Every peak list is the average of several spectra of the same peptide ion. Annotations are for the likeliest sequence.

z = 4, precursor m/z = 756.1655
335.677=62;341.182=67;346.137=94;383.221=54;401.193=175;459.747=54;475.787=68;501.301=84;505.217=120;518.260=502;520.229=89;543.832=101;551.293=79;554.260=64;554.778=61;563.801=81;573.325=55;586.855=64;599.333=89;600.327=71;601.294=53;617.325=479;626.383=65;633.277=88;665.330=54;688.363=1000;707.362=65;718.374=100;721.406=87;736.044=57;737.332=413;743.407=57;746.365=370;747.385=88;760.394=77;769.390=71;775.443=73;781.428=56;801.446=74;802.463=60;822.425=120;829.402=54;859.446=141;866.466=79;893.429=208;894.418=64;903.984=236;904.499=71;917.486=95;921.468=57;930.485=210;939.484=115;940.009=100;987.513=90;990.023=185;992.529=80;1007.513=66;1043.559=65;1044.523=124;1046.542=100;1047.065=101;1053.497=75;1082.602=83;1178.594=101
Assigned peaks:
y6 617.325
y7 688.363
y8 801.446
y10 987.513
y11 1044.523
y16^2+ 769.390
y18^2+ 903.984
y19^2+ 939.484
y20^2+ 990.023
y21^2+ 1046.542
b5 518.260
b6 633.277
b7 746.365
b8 859.446
b9 930.485
b10 1043.559
y7-H2O^2+ 335.677
y16-H2O^2+ 760.394
a7 718.374
int ATDL 401.193
y18^2+ iso1 904.499
Call: VVM(ox)ATDLLALTALRPPGEIGADIAVGSAQR
Est. probability: 90%
Chemical formula: C131H225N37O42S | Theoretical neutral mass: 3020.6329 Da | Matched intensity: 54% | Backbone bonds with an ion: 14 of 29

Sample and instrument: Origin (species): Zea mays. The fragments were produced by CID.